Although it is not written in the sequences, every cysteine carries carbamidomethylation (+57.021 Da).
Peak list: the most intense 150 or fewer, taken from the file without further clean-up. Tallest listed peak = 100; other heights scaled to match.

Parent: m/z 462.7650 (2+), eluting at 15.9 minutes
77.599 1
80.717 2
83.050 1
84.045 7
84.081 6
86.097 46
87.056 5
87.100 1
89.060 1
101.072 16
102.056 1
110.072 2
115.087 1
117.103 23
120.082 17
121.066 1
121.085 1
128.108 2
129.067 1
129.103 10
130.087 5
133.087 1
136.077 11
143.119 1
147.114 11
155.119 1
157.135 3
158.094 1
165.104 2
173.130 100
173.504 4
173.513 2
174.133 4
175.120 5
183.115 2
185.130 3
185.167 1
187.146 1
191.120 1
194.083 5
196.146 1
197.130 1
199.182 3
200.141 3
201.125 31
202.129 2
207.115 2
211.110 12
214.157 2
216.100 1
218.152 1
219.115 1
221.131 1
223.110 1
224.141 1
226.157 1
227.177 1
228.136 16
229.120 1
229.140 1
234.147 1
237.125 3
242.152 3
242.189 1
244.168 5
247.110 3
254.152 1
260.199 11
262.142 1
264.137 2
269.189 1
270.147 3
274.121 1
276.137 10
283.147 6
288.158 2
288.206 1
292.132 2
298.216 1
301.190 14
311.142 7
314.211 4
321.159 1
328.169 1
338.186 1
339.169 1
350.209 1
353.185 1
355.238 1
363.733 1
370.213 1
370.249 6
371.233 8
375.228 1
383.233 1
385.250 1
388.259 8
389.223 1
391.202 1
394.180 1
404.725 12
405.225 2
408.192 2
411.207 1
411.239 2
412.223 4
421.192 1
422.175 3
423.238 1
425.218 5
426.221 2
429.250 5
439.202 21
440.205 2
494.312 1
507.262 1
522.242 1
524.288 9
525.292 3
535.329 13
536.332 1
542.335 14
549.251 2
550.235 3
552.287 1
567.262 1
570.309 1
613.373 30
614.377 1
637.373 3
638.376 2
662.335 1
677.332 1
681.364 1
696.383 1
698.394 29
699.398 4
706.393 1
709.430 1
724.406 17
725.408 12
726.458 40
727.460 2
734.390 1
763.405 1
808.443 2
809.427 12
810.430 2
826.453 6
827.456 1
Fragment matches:
175.120 y(1)
338.186 y(2)
425.218 y(3)
524.288 y(4)
637.373 y(5)
724.406 y(6)
201.125 b(2)
288.158 b(3)
158.094 y(1)-NH3
321.159 y(2)-NH3
408.192 y(3)-NH3
507.262 y(4)-NH3
706.393 y(6)-H2O
183.115 b(2)-H2O
270.147 b(3)-H2O
383.233 b(4)-H2O
173.130 a(2)
314.211 LSL internal
86.097 immonium L/I
136.077 immonium Y
87.100 immonium L/I iso1
174.133 a(2) iso1
202.129 b(2) iso1
426.221 y(3) iso1
525.292 y(4) iso1
638.376 y(5) iso1
725.408 y(6) iso1
What it could be:
  SLSLVSYR, probability 0.99
Monoisotopic mass: 923.5076 Da; Precursor error: +8.4 ppm; Explained intensity: 34%; Backbone bonds with an ion: 6 of 7; From protein: Mannan polymerase complexes subunit MNN9 (MNN9, P39107); Residues: 2-9; Measured neutral mass: 923.515 Da; Residues the ladder does not order: S1-L2
Likely also present: VQYFQIK (2+, m/z 463.26): y(1) 147.114, b(2) 228.136, y(2) 260.199, y(3) 388.259, b(3) 391.202, y(4) 535.329, y(5) 698.394, y(6) 826.453

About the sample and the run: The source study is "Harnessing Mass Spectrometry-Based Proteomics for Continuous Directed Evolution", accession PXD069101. The origin of the sample is Saccharomyces cerevisiae. The sample: method: nano C18 LC, Orbitrap Fusion DDA, label-free. Protease for the digest: trypsin. Fragmentation used: HCD.